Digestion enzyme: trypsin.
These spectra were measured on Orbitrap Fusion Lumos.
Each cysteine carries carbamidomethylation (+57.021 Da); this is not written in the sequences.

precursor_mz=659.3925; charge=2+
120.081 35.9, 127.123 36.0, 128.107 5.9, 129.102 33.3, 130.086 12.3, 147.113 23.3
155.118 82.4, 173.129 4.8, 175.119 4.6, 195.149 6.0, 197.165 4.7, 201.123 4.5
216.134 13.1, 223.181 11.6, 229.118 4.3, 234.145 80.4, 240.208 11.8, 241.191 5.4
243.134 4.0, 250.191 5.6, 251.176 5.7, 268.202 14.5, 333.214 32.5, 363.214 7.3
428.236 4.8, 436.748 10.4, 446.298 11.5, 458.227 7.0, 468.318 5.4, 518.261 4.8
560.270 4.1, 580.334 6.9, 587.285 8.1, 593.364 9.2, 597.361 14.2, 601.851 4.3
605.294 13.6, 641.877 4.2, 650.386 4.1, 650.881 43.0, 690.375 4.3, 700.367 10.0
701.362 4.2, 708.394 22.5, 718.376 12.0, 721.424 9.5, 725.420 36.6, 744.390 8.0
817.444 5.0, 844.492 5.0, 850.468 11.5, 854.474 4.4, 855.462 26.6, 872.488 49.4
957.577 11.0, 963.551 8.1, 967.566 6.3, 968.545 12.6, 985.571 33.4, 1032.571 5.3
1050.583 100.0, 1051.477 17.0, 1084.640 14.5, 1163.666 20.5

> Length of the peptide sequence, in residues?
Residues: 11.

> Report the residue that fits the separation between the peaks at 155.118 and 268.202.
The step is 113.084; leucine or isoleucine (L/I) has residue mass 113.084 and matches it.

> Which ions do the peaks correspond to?
ion	m/z
y1	147.113
y2	234.145
y3	333.214
y4	446.298
y5	593.364
y6	721.424
y7	850.468
y8	963.551
y9	1050.583
y10	1163.666
b1	155.118
b2	268.202
b4	468.318
b5	597.361
b6	725.420
b6++	363.214
b7	872.488
b7++	436.748
b8	985.571
b9	1084.640
y1-H2O	129.102
y1-NH3	130.086
y2-H2O	216.134
y9-H2O	1032.571
b2-H2O	250.191
b2-NH3	251.176
b5-NH3	580.334
b6-NH3	708.394
b7-H2O	854.474
b7-NH3	855.462
b7-NH3++	428.236
b8-H2O	967.566
b8-NH3	968.545
a1	127.123
a2	240.208
a7	844.492
a8	957.577
parent-H2O++	650.386
parent-NH3++	650.881
int IS-CO	173.129
int IS	201.123
int LE	243.134
int SLEQ	458.227
int LEQF	518.261
immonium F	120.081

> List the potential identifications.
{"[+26.0157]-KISLEQFLVSK": "very likely"}

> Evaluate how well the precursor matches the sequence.
Error 0.0 ppm vs. calculated m/z 659.3925.